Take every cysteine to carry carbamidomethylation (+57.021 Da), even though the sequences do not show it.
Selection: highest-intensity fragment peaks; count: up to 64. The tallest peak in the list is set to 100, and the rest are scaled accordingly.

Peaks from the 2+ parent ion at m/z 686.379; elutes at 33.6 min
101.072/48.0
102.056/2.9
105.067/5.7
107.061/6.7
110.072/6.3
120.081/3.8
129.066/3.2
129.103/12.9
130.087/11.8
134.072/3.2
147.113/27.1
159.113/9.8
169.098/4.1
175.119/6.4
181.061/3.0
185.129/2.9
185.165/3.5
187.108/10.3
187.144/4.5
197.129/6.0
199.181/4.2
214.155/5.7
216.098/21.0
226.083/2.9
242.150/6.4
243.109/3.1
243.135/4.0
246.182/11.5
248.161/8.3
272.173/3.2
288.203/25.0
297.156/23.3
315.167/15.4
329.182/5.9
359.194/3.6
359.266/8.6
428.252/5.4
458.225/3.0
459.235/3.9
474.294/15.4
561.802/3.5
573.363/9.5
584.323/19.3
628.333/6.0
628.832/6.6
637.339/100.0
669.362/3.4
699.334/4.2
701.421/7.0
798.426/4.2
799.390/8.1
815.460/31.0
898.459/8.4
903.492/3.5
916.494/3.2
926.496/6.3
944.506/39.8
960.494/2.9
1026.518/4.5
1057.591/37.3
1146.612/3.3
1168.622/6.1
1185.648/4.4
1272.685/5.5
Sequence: VSQLENQVDLVK
Certainty: 99%
Modified residues: none; Elemental formula: C59H102N16O21; Calculated monoisotopic mass: 1370.7405 Da; Share of listed intensity explained: 65%; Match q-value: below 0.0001; Protein: PspA/IM30 family protein (GPY51_15470, A0A6L9JN24); Position in protein: 131-142; Species: Photorhabdus laumondii; Precursor neutral mass: 1370.743 Da
Marked peaks: 147.113 -> y1; 246.182 -> y2; 359.266 -> y3; 474.294 -> y4; 573.363 -> y5; 701.421 -> y6; 815.460 -> y7; 944.506 -> y8; 1057.591 -> y9; 1185.648 -> y10; 1272.685 -> y11; 187.108 -> b2; 315.167 -> b3; 428.252 -> b4; 799.390 -> b7; 898.459 -> b8; 129.103 -> y1-H2O; 130.087 -> y1-NH3; 926.496 -> y8-H2O; 1168.622 -> y10-NH3; 584.323 -> y10-H2O^2; 628.333 -> y11-NH3^2; 169.098 -> b2-H2O; 297.156 -> b3-H2O; 159.113 -> a2; 214.155 -> QL-CO internal; 216.098 -> SQ internal; 242.150 -> QL internal; 243.109 -> NQ internal; 243.135 -> LE internal; 329.182 -> SQL internal; 458.225 -> SQLE internal; 101.072 -> Imm-Q; 102.056 -> Imm-E; 628.832 -> y11-NH3^2 isotope

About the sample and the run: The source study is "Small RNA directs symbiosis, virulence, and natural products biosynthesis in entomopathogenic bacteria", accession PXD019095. organism=Photorhabdus laumondii. The digesting enzyme was trypsin. The mass spectrometer used for acquisition was Q Exactive.